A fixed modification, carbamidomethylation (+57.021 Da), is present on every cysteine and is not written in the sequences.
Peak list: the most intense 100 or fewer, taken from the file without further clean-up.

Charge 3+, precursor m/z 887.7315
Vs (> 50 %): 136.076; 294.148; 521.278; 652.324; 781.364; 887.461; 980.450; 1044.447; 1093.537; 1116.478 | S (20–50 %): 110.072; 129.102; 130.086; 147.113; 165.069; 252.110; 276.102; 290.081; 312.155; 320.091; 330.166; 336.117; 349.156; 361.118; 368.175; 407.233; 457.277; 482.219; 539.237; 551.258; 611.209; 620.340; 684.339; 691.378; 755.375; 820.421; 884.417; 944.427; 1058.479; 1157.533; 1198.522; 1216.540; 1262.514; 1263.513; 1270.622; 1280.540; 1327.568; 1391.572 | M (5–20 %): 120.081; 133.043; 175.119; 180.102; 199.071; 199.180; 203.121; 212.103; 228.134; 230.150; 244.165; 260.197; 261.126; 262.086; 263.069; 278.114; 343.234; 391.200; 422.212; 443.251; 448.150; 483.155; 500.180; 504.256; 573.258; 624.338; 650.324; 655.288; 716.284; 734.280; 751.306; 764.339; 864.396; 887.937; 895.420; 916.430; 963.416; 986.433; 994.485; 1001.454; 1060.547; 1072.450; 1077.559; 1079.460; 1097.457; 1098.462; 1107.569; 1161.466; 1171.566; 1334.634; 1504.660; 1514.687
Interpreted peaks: 147.11: y1, 294.15: y2, 407.23: y3, 521.28: y4, 684.34: y5, 755.38: y6, 884.42: y7, 1044.45: y8, 1157.53: y9, 1270.62: y10, 368.18: b3, 482.22: b4, 539.24: b5, 652.32: b6, 781.36: b7, 944.43: b8, 1001.45: b9, 1116.48: b10, 1391.57: b12, 1504.66: b13, 129.10: y1-H2O, 130.09: y1-NH3, 230.15: y2-CH4SO, 343.23: y3-CH4SO, 457.28: y4-CH4SO, 620.34: y5-CH4SO, 691.38: y6-CH4SO, 820.42: y7-CH4SO, 980.45: y8-CH4SO, 1093.54: y9-CH4SO, 764.34: b7-NH3, 1327.57: b12-CH4SO, 203.12: a2, 916.43: a8, 228.13: internal NL, 252.11: internal HN, 261.13: internal LM[+15.9949], 262.09: internal CE-CO, 263.07: internal DM[+15.9949], 276.10: internal M[+15.9949]Q, 278.11: internal YN, 290.08: internal CE, 320.09: internal GDM[+15.9949], 336.12: internal YGD, 361.12: internal CEA, 391.20: internal YNL, 422.21: internal HNGI, 448.15: internal GDM[+15.9949]Q, 483.16: internal YGDM[+15.9949], 110.07: immonium H, 133.04: immonium C(cam), 136.08: immonium Y
Candidates, best first:
* MVHNGIEYGDM[+15.9949]QLICEAYNLM[+15.9949]K, probability 99%
Molecular formula: C113H177N29O37S4
Calculated mass: 2660.1743 Da
Matched intensity: 67%
Bond coverage: 18 of 21
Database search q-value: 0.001
Observed mass: 2660.173 Da

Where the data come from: The study's record names Spodoptera frugiperda and Trichoplusia ni. Recorded for this sample: strain: Sf21; material: cells; extract: tryptic peptides, high pH reversed-phase prefractionated; method: MaxQuant Andromeda peak list, HCD FTMS. Digested with trypsin. The peak lists were processed by MaxQuant, which moves fragments of known charge to their 1+ m/z.